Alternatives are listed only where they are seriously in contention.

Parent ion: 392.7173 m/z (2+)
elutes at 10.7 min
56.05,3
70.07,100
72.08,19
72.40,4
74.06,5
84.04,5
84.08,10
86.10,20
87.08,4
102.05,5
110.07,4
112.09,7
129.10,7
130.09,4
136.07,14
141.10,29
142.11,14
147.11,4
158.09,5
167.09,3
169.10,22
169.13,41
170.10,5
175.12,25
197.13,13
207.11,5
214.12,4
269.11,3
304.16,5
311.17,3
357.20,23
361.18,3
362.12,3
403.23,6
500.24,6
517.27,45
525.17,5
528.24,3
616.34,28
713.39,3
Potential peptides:
#1 APVNVER (99%)
Theoretical neutral mass: 783.4239 Da | Error: -4.9 ppm | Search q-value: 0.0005 | Protein match: Glycosyl transferase, family 2 (NITMOv2_3872, A0A0K2GHC9)
Identified fragments:
y1	175.12
y2	304.16
y3	403.23
y4	517.27
y5	616.34
y6	713.39
y6^2	357.20
b2	169.10
y1-17	158.09
y4-17	500.24
a2	141.10
internal-PV-28	169.13
internal-PV	197.13
internal-VN	214.12
internal-PVN	311.17
imm P	70.07
imm V	72.08
imm E-18	84.04
imm E	102.05
imm R-17	112.09

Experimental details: Sample organism: Nitrospira moscoviensis. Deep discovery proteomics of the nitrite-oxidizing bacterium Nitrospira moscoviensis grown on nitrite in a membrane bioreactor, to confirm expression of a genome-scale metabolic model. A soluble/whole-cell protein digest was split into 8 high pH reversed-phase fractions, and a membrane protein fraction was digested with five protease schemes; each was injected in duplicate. Enzyme used for proteolysis: trypsin. The spectra were recorded on Q Exactive.